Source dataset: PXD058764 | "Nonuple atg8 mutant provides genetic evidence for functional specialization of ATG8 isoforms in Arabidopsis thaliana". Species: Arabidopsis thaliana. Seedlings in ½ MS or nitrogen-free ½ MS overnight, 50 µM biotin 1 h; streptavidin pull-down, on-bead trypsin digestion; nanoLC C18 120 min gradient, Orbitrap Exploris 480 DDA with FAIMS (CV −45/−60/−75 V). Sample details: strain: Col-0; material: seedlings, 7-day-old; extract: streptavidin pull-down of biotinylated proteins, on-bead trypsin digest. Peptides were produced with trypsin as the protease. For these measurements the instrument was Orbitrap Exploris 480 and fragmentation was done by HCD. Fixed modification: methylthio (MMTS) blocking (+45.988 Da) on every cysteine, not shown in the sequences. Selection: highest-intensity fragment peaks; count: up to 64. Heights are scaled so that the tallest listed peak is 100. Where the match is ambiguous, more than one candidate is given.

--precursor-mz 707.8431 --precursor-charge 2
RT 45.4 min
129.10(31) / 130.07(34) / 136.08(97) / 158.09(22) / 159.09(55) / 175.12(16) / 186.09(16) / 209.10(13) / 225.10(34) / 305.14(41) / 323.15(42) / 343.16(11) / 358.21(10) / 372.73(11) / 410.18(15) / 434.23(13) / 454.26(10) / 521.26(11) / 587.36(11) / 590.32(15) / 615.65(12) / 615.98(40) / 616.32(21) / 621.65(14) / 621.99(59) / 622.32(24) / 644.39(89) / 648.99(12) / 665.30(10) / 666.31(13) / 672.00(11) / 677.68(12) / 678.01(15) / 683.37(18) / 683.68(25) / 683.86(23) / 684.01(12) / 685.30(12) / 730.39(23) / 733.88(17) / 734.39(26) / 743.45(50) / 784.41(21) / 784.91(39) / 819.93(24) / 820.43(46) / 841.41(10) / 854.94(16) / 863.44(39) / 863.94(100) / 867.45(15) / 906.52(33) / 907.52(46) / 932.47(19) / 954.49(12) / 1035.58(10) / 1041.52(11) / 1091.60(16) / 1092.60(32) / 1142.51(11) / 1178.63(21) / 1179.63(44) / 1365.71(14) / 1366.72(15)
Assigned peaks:
ion	m/z
y4+	358.21
y7+ +MQL	730.39
y8+ +H	867.45
y8++	434.23
y9+ +S	954.49
y10+ +S	1041.52
y10++	521.26
b6+	685.30
y1-H2O+	129.10
y5-NH3+	454.26
immonium Y	136.08
Interpretation: [-18.0106]-EVYSSHMQLGGPK
Match probability: 30%
Neutral mass: 1413.672 Da